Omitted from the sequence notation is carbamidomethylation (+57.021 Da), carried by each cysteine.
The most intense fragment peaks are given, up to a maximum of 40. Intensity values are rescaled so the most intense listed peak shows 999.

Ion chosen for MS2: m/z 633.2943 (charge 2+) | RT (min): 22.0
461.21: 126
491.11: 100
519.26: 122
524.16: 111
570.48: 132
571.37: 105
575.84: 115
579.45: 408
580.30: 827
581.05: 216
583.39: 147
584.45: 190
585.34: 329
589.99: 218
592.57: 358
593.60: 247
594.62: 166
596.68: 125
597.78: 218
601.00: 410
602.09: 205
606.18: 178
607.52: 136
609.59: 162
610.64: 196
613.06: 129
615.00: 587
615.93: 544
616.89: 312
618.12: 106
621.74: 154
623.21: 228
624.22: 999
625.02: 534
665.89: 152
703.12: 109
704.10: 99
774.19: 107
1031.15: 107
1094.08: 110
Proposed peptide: SM(+15.99)QEALEQTGR
Assignment confidence: 75%
Neutral mass: 1264.574 Da
Assignments: 624.22 precursor-H2O²⁺, 589.99 y10²⁺ or y5, 461.21 y4, 703.12 y6, 774.19 y7

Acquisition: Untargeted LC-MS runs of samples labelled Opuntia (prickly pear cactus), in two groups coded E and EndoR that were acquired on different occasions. The digesting enzyme was trypsin. The technique used to fragment the peptides was CID. Fragment tolerance: 0.5 m/z.